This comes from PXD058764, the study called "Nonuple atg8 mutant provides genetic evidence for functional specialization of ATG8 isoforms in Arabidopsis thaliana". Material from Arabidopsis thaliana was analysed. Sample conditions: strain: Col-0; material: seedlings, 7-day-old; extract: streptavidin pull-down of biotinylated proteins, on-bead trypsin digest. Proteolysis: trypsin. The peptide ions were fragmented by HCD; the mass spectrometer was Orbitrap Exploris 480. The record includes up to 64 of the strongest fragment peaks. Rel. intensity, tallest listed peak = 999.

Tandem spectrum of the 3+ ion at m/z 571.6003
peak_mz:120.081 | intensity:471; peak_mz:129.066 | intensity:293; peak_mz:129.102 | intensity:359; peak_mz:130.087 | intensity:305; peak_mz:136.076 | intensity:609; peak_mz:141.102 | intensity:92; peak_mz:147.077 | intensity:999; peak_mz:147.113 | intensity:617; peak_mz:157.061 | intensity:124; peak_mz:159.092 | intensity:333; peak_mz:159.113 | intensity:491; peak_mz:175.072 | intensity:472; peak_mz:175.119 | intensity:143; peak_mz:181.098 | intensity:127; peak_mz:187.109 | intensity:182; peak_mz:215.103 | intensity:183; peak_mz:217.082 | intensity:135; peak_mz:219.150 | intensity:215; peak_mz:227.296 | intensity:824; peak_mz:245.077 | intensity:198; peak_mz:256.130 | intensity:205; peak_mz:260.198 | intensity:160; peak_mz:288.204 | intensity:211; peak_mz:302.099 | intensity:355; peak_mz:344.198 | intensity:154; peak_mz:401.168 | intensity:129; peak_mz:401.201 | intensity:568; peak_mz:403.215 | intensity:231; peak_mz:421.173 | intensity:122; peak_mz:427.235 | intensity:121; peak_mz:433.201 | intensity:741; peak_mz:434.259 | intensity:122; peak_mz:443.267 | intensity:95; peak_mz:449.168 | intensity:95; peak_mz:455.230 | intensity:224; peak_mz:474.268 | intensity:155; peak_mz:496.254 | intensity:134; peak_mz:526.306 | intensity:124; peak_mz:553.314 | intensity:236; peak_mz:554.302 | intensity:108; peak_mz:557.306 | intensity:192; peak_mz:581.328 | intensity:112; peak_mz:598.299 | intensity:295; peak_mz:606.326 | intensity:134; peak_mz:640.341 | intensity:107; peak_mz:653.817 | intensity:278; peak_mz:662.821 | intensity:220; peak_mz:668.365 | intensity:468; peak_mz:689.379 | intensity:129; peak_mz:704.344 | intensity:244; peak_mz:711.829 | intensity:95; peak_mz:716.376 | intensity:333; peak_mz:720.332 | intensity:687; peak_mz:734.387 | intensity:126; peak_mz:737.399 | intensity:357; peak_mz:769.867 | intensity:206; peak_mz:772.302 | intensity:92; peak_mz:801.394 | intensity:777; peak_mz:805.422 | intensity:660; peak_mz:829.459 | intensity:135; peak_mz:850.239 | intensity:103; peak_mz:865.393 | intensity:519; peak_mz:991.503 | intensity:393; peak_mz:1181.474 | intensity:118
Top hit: SSVDEGFWHSFSSLK
Estimated confidence: 0.99
Other candidates: none
Mods: none; Precursor mass error: -3.0 ppm; Share of listed intensity explained: 53%; Bond coverage: 11 of 14; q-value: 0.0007; Measured neutral mass: 1711.779 Da; Specificity: one end was not made by the enzyme; Residues the ladder does not order: G6-F7
Explained peaks: imm F 120.081; y1-H2O 129.102; y1-NH3 130.087; a2 147.077; y1 147.113; b2-H2O 157.061; imm W 159.092; int. SV-CO 159.113; b2 175.072; int. SV 187.109; int. VD 215.103; int. DE-CO 217.082; int. DE 245.077; b3-H2O 256.130; y2 260.198; int. DEG 302.099; int. VDEG 401.168; y7 2+ 403.215; y4 434.259; int. DEGF 449.168; y8 2+ 496.254; y5 581.328; y10 2+ 598.299; y11-H2O 2+ 653.817; y11 2+ 662.821; y6 668.365; y12 2+ 720.332; y13 2+ 769.867; y7 805.422; y8 991.503